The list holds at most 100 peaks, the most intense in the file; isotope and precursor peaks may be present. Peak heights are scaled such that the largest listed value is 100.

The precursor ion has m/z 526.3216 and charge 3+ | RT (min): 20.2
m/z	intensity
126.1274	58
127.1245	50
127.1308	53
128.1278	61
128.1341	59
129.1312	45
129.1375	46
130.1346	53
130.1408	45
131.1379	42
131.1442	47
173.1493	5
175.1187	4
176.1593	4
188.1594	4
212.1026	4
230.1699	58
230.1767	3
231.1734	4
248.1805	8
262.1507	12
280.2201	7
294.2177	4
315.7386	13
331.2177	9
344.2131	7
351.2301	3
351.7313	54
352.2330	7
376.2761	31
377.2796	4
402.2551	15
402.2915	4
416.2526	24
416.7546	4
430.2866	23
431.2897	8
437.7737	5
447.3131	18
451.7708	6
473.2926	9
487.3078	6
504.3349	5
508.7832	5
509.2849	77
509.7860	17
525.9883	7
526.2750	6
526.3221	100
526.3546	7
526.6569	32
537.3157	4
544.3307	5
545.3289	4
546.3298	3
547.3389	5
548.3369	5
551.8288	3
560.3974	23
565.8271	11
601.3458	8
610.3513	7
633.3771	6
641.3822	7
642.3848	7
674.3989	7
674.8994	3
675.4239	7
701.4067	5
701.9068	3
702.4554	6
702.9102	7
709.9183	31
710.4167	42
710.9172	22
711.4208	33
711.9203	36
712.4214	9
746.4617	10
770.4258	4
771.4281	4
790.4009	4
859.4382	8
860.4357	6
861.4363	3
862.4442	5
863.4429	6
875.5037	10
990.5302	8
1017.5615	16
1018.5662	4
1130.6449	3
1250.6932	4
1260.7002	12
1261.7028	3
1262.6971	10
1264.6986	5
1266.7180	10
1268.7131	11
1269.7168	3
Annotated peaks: 376.2761 = y1 | 447.3131 = y2 | 560.3974 = y3 | 675.4239 = y4 | 746.4617 = y5 | 875.5037 = y6 | 990.5302 = y7 | 294.2177 = b1 2+ | 702.4554 = b2 | 351.7313 = b2 2+ | 416.2526 = b3 2+ | 451.7708 = b4 2+ | 1017.5615 = b5 | 509.2849 = b5 2+ | 1130.6449 = b6 | 565.8271 = b6 2+ | 601.3458 = b7 2+ | 430.2866 = y2-NH3 | 526.3221 = parent 3+ | 230.1699 = intact tag | 126.1274 = reporter | 127.1245 = reporter | 127.1308 = reporter | 128.1278 = reporter | 128.1341 = reporter | 129.1312 = reporter | 129.1375 = reporter | 130.1346 = reporter | 130.1408 = reporter | 131.1379 = reporter | 131.1442 = reporter | 231.1734 = intact tag 13C | 352.2330 = b2 2+ 13C | 377.2796 = y1 13C | 416.7546 = b3 2+ 13C | 431.2897 = y2-NH3 13C | 509.7860 = b5 2+ 13C | 526.6569 = parent 3+ 13C | 1018.5662 = b5 13C
First choice: [TMT6plex]-K[TMT6plex]DEADLAK[TMT6plex]
How sure: 99%
Modified residues: a TMT 6/10/11-plex tag on the N-terminus, a TMT 6/10/11-plex tag on K1 and a TMT 6/10/11-plex tag on K8
Calculated mass: 1575.9441 Da
Mass error: -0.7 ppm
Matched intensity: 69%
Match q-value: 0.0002
Protein: ATP-dependent RNA helicase DHX29 (Dhx29, D3ZHW0)
Species: Rattus norvegicus
Observed mass: 1575.943 Da

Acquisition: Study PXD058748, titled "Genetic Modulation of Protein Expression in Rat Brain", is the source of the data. In terms of species, the sample is from Rattus norvegicus. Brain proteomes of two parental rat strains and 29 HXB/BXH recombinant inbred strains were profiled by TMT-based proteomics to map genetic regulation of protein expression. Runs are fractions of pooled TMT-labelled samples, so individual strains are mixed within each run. Sample details: material: whole brain. For digestion, trypsin was used. The peptide ions were fragmented by HCD; the mass spectrometer was Orbitrap Fusion.